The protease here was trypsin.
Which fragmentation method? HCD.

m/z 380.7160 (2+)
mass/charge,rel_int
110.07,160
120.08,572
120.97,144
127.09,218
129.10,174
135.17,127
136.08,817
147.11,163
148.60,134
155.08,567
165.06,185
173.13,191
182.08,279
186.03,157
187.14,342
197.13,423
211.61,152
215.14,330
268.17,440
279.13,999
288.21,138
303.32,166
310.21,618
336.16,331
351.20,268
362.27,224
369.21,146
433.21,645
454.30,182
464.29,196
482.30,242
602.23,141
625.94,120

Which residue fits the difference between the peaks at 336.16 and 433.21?
Delta = 97.05; match: proline (P) (residue mass 97.05).

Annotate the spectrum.
int PG-CO	127.09
imm(Y)	136.08
int PG	155.08
y1+	182.08
a2+	187.14
b2-H2O+	197.13
b2+	215.14
int IPG	268.17
y2+	279.13
b3-H2O+	310.21
y3+	336.16
int TIPG	369.21
y4+	433.21
a5+	454.30
b5-H2O+	464.29
b5+	482.30

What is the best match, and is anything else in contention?
LTIPGPY, 98%

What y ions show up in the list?
y1, y2, y3 and y4.

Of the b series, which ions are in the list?
b2 and b5.

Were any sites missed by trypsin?
No, none.